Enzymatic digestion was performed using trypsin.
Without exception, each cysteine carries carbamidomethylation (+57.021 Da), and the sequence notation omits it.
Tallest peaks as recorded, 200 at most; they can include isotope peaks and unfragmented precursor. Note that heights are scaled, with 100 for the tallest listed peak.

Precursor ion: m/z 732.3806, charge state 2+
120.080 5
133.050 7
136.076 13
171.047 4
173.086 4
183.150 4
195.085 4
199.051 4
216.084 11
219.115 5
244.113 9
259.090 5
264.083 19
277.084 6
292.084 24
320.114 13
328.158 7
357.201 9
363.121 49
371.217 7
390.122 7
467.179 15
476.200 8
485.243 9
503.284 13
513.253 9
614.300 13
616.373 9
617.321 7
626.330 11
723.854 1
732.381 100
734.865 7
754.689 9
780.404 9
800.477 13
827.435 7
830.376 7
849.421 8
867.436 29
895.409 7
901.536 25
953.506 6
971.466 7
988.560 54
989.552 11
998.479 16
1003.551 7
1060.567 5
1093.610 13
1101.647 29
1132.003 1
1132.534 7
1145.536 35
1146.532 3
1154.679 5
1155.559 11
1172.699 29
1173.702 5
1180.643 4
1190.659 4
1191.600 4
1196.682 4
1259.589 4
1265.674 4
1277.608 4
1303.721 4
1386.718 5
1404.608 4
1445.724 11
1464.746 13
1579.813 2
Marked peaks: 503.284 -> y5; 616.373 -> y6 +L; 800.477 -> y8 +AI; 901.536 -> y9 +T; 988.560 -> y10 +S; 1101.647 -> y11 +L; 1172.699 -> y12 +A; 1303.721 -> y13 +M; 292.084 -> b2 +CM; 363.121 -> b3 +A; 476.200 -> b4 +L; 1060.567 -> b10; 1154.679 -> y12-18; 830.376 -> b8-18; 264.083 -> a2; 732.381 -> prec(2+); 1173.702 -> y12 13C
Suggested sequence: CMALSTAILVGEAK
Probability correct: 0.99
Theoretical neutral mass: 1462.7524 Da; Share of listed intensity explained: 47%; Stretches of unproven order: A7-I8, G11-K14